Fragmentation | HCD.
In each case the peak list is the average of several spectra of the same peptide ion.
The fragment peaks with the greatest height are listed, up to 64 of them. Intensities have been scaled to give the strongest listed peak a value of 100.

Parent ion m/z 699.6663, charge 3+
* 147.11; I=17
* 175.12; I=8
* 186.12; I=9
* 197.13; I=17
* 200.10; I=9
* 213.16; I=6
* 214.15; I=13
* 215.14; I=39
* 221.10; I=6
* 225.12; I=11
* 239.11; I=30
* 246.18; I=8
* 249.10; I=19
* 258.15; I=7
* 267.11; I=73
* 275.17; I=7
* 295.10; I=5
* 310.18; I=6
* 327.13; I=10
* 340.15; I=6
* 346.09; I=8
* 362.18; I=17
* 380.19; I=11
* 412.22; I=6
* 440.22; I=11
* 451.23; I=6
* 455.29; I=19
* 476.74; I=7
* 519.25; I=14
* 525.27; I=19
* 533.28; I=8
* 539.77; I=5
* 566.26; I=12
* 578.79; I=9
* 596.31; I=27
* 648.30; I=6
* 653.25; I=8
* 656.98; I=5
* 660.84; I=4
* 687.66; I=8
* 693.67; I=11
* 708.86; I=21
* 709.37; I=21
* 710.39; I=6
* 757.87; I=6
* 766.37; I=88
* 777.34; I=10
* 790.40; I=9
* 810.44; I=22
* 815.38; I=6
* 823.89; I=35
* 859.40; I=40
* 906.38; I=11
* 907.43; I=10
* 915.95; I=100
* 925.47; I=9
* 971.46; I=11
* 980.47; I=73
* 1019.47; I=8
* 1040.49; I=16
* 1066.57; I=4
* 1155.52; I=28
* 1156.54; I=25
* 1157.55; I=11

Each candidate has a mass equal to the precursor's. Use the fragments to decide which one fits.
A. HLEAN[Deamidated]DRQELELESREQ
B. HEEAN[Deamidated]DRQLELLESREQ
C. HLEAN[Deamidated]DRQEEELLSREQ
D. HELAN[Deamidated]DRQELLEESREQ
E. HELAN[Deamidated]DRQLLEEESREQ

Selected: E, HELAN[Deamidated]DRQLLEEESREQ. Series b and y, matched ions: 10 for A, 5 for B, 9 for C, 14 for D and 18 for E.

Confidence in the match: confident, 99%
Assigned peaks: 239.11 -> a2, 249.10 -> b2-18, 267.11 -> b2, 362.18 -> b3-18, 380.19 -> b3, 451.23 -> b4, 519.25 -> y4, 539.77 -> b9^2, 566.26 -> b5, 596.31 -> b10^2, 648.30 -> y5, 660.84 -> b11^2, 693.67 -> prec-18^3, 708.86 -> y11^2, 709.37 -> y11^2 M+1, 766.37 -> y12^2, 777.34 -> y6, 823.89 -> y13^2, 859.40 -> y14^2, 906.38 -> y7, 907.43 -> y15-17^2, 915.95 -> y15^2, 971.46 -> y16-18^2, 980.47 -> y16^2, 1019.47 -> y8